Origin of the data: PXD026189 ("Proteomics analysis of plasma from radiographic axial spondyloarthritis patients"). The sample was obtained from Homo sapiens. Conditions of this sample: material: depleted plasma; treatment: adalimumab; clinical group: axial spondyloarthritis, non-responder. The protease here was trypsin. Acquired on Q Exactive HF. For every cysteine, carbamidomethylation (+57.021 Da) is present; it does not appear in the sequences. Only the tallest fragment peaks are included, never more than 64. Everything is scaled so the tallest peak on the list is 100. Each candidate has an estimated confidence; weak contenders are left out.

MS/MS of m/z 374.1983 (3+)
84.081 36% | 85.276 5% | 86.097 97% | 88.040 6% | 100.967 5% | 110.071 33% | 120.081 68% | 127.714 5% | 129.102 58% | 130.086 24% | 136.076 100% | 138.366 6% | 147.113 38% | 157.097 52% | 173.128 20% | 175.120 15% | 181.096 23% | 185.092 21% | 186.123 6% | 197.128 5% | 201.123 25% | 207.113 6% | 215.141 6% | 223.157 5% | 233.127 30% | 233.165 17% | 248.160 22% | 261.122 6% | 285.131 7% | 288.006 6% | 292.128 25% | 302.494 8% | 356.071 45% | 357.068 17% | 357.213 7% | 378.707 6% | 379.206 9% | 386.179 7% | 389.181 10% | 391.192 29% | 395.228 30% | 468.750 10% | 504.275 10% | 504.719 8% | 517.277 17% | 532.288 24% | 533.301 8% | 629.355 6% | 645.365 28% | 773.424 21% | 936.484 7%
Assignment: SPYQIHFTK, 99%
PTMs: none
Precursor error: +1.6 ppm
Intensity explained: 73%
Bonds covered: 8 of 8
Neutral mass: 1119.573 Da
Peptide ends: one end was not made by the enzyme
Residues the ladder does not order: none
Interpreted peaks: 136.08: immonium Y; 86.10: immonium L/I; 120.08: immonium F; 129.10: y1-H2O; 157.10: a2; 147.11: y1; 84.08: immonium K-NH3; 110.07: immonium H; 233.13: int. PY-CO; 395.23: y3; 645.37: y5; 292.13: int. YQ; 532.29: y4; 130.09: y1-NH3; 248.16: y2; 185.09: b2; 773.42: y6; 517.28: y8++; 389.18: int. PYQ; 468.75: y7++; 379.21: int. QIH; 936.48: y7; 285.13: int. HF; 386.18: int. HFT; 378.71: y6-NH3++; 261.12: int. PY